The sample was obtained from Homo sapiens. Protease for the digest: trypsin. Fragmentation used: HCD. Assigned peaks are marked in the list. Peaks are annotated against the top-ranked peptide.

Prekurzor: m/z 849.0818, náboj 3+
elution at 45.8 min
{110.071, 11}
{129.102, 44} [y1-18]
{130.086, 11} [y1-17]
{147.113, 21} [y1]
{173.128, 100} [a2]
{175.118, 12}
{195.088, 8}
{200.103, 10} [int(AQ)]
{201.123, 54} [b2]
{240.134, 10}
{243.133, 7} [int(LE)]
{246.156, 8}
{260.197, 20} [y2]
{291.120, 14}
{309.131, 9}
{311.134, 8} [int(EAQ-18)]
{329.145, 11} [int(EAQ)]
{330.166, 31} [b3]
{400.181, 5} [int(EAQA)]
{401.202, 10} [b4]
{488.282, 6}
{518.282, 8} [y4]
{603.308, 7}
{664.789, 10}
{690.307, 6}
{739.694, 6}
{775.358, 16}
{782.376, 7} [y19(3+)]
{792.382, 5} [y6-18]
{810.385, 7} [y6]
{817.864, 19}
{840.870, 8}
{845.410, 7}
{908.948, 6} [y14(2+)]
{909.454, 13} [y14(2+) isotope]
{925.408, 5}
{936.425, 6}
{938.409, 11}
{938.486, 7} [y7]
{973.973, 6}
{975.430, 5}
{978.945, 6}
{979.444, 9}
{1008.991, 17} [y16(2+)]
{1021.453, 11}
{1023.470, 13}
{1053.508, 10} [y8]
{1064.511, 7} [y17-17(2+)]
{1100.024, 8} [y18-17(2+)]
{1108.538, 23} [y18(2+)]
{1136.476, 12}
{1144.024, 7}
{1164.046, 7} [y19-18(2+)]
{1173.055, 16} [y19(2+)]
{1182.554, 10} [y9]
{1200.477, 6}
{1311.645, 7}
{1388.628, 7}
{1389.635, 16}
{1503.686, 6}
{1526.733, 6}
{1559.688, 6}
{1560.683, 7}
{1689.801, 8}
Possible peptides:
1. SLEAQAEKYSQKEDKYEEEIK, 99%
Mods: none; Chemical formula: C110H173N27O42; Calculated mass: 2544.2231 Da; Error: +0.2 ppm; Cleavages seen: 12 of 20; Order not fixed by the main ion series: S1-L2, A6-E7, K8-K12, Y16-E17